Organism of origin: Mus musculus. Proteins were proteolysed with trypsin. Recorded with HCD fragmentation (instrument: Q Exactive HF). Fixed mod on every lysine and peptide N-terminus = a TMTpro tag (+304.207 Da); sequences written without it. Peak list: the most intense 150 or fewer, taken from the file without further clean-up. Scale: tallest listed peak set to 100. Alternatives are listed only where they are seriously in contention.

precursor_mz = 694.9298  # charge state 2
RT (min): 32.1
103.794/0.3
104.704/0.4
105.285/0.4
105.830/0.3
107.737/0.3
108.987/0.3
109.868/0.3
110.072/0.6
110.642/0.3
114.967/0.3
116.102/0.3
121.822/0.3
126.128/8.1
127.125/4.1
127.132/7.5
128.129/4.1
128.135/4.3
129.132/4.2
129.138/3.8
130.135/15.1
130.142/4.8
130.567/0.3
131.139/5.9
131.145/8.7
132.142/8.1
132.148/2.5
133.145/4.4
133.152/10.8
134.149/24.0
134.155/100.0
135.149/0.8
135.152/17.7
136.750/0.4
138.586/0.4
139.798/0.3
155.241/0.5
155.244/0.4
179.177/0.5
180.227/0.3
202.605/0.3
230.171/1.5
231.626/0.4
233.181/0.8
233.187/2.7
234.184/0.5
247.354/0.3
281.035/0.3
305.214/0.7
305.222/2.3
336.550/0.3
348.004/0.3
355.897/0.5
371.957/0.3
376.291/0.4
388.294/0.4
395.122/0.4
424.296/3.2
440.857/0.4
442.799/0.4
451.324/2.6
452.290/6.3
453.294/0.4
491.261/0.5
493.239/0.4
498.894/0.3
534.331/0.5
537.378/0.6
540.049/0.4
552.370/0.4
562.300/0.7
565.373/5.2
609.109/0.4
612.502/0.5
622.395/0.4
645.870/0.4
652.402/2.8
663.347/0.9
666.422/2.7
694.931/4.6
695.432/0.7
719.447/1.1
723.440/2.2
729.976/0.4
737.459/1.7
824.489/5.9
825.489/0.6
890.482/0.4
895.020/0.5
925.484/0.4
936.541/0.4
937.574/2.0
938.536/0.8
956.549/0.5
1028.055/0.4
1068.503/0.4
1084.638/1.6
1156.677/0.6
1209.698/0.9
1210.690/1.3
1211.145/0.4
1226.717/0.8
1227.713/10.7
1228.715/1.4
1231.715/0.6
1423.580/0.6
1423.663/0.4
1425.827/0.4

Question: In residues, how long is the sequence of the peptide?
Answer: Its length is 7 residues.

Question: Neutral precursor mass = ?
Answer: 1387.845 Da, found by subtracting 1.00728 from the m/z and multiplying the difference by 2.

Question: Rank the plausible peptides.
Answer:
#1 FITASNK [high]

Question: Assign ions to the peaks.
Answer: 126.128 is reporter ion, 127.125 is reporter ion, 127.132 is reporter ion, 128.129 is reporter ion, 128.135 is reporter ion, 129.132 is reporter ion, 129.138 is reporter ion, 130.135 is reporter ion, 130.142 is reporter ion, 131.139 is reporter ion, 131.145 is reporter ion, 132.142 is reporter ion, 132.148 is reporter ion, 133.145 is reporter ion, 133.152 is reporter ion, 134.149 is reporter ion, 134.155 is reporter ion, 135.149 is reporter ion, 135.152 is reporter ion, 424.296 is a1, 451.324 is y1, 452.290 is b1, 453.294 is b1 13C, 537.378 is a2, 565.373 is b2, 652.402 is y3, 666.422 is b3, 694.931 is parent^2, 695.432 is parent^2 13C, 719.447 is b4-18, 723.440 is y4, 737.459 is b4, 824.489 is b5, 825.489 is b5 13C, 937.574 is y6, 938.536 is b6

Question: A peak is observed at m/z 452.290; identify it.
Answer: m/z 452.290 represents b1, namely the first residue (F), charge 1+.